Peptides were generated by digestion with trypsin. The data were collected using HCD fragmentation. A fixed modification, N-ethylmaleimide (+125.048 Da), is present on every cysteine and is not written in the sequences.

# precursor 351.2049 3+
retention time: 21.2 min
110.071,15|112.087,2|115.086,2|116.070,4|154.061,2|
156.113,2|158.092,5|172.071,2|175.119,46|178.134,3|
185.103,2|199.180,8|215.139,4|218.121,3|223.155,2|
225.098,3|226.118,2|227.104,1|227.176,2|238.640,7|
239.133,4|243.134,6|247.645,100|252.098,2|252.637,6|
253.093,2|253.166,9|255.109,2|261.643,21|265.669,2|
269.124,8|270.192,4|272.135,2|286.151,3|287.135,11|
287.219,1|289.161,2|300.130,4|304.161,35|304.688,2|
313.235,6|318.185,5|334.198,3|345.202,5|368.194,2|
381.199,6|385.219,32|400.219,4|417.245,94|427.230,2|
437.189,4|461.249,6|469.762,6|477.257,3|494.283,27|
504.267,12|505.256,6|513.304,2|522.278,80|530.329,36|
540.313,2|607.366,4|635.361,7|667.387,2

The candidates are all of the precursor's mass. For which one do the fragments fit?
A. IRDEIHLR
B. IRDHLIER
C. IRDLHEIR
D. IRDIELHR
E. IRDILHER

B

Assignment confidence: 99%
Ion assignments:
imm H 110.071
imm R-NH3 112.087
y_1-NH3 158.092
y_1 175.119
internal-LI-CO 199.180
internal-IE-CO 215.139
internal-DH-CO 225.098
internal-LI 227.176
internal-IE 243.134
b_4-H2O(2+) 252.637
internal-DH 253.093
b_2-NH3 253.166
b_4(2+) 261.643
y_4(2+) 265.669
b_2 270.192
internal-RD 272.135
y_2-H2O 286.151
y_2-NH3 287.135
y_2 304.161
b_5(2+) 318.185
y_5(2+) 334.198
precursor-H2O(3+) 345.202
b_3-NH3 368.194
b_3 385.219
y_3-NH3 400.219
y_3 417.245
y_7-NH3(2+) 461.249
y_7(2+) 469.762
a_4 494.283
b_4-H2O 504.267
b_4-NH3 505.256
y_4-NH3 513.304
b_4 522.278
y_4 530.329
a_5 607.366
b_5 635.361
y_5 667.387